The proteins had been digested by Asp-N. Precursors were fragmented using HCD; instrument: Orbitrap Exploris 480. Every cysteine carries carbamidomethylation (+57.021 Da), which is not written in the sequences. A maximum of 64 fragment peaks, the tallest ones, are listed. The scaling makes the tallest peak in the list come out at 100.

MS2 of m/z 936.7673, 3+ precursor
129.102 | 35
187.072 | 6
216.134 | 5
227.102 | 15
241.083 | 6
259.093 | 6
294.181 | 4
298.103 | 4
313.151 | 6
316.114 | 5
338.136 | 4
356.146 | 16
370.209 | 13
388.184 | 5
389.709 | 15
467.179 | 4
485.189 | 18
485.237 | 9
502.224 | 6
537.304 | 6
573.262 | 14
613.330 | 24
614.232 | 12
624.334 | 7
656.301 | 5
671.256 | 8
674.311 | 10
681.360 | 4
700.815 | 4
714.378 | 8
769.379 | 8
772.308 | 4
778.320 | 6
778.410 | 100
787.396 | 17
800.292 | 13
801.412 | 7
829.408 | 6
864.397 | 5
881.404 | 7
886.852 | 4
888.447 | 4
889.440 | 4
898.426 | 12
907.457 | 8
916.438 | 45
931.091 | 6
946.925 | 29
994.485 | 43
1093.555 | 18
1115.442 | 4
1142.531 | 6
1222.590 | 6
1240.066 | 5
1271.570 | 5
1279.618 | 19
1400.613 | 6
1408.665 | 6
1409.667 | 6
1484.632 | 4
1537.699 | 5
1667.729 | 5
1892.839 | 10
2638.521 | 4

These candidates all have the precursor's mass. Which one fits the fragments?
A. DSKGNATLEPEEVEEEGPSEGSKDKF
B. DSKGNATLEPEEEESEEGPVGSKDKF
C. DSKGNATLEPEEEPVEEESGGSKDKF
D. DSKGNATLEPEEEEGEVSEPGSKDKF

DSKGNATLEPEEEEGEVSEPGSKDKF, candidate D. Compare the matched b and y ions: 16 for A, 19 for B, 19 for C and 25 for D.

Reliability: probable
Fragment ions:
- y7, 778.410
- b9, 916.438
- y9, 994.485
- y17++, 946.925
- internal PGSKDK, 613.330
- y12, 1279.618
- y10, 1093.555
- internal EPEE, 485.189
- b8, 787.396
- internal EPE, 356.146
- y7++, 389.709
- internal EP, 227.102
- b6, 573.262
- internal PGSK, 370.209
- internal PEEEE, 614.232
- b9-H2O, 898.426
- y17, 1892.839
- b7, 674.311
- internal PGSKD, 485.237
- internal PEEEEG, 671.256
- y8, 907.457
- b8-H2O, 769.379
- y5, 624.334
- y13 iso1, 1409.667
- y13, 1408.665
- internal EE, 259.093
- internal EG, 187.072
- b3-H2O, 313.151
- b11, 1142.531
- b5, 502.224
- internal EE-H2O, 241.083
- y4, 537.304
- y11, 1222.590
- b13, 1400.613
- prec-NH3+++, 931.091
- internal SK, 216.134
- b7-H2O, 656.301
- b12, 1271.570
- internal EEG, 316.114
- b4, 388.184
- y14, 1537.699
- y6, 681.360
- internal EPE-H2O, 338.136
- internal EEG-H2O, 298.103
- y8-H2O, 889.440
- y2, 294.181
- b13++, 700.815
- a9, 888.447